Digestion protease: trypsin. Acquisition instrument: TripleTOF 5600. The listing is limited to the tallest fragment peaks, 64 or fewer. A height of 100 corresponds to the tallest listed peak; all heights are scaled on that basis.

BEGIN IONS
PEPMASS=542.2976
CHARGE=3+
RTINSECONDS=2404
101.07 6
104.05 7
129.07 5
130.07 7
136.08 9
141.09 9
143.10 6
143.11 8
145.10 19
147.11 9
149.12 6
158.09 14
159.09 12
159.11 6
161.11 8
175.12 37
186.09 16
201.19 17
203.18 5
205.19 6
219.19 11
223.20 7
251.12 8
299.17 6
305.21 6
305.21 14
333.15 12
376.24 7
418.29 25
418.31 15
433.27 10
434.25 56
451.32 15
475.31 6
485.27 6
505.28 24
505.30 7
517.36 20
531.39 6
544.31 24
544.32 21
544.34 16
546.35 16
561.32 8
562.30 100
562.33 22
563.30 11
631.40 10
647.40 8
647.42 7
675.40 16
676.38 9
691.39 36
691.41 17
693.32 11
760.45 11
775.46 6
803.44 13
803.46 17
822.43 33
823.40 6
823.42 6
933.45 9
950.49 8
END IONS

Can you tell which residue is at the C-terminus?
R, arginine.

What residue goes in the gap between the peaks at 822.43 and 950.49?
gap=128.06; residue=glutamine (Q); residue mass=128.06

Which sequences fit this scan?
- [iTRAQ8plex]-EAGLQMFGQLAR [fairly high, 90%]

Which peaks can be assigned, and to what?
y1+ = 175.12, y5+ = 544.32, y6+ = 691.39, y7+ = 822.43, y8+ = 950.49, b1+ = 434.25, b3+ = 562.30, b4+ = 675.40, b5+ = 803.46, y1-NH3+ = 158.09, y8-NH3+ = 933.45, b3-H2O+ = 544.31, a5+ = 775.46, int(AG) = 129.07, int(GQ) = 186.09, int(FGQ) = 333.15, immonium Q = 101.07, immonium M = 104.05, tag ion = 305.21

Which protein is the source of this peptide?
Ubiquitin conjugation factor E4 (UBE4A, A0ABI8A8P0), residues 840 to 851.